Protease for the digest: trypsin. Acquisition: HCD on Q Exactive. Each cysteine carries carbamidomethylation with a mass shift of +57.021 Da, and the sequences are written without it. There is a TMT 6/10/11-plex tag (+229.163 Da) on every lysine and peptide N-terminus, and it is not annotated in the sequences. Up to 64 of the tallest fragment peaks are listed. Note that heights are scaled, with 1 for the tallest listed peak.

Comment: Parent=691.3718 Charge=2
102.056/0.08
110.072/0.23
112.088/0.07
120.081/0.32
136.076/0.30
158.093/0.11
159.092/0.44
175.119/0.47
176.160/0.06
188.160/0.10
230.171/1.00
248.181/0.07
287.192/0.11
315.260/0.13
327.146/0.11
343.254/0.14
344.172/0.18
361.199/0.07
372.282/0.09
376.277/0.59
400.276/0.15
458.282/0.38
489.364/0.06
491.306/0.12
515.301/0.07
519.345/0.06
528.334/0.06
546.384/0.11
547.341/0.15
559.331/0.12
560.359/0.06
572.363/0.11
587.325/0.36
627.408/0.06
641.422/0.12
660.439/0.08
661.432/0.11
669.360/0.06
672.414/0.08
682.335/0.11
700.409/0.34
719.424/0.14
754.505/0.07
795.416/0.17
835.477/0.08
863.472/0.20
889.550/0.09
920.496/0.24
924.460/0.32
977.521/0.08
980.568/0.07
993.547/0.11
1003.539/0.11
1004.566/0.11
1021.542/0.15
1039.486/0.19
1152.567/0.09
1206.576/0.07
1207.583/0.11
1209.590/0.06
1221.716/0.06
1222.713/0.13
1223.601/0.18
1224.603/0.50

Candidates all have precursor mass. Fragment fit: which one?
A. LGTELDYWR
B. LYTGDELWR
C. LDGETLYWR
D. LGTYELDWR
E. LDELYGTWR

E
A count of matched b and y ions gives 6 for A, 5 for B, 8 for C, 6 for D and 13 for E.

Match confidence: high
Ions assigned:
102.056,imm. E
112.088,imm. R-NH3
136.076,imm. Y
158.093,y(1)-NH3
159.092,imm. W
175.119,y(1)
230.171,intact tag
315.260,a(1)
343.254,b(1)
344.172,y(2)-NH3
361.199,y(2)
458.282,b(2)
559.331,a(3)
587.325,b(3)
672.414,a(4)
682.335,y(5)
700.409,b(4)
795.416,y(6)
835.477,a(5)
863.472,b(5)
920.496,b(6)
924.460,y(7)
993.547,a(7)
1003.539,b(7)-H2O
1021.542,b(7)
1039.486,y(8)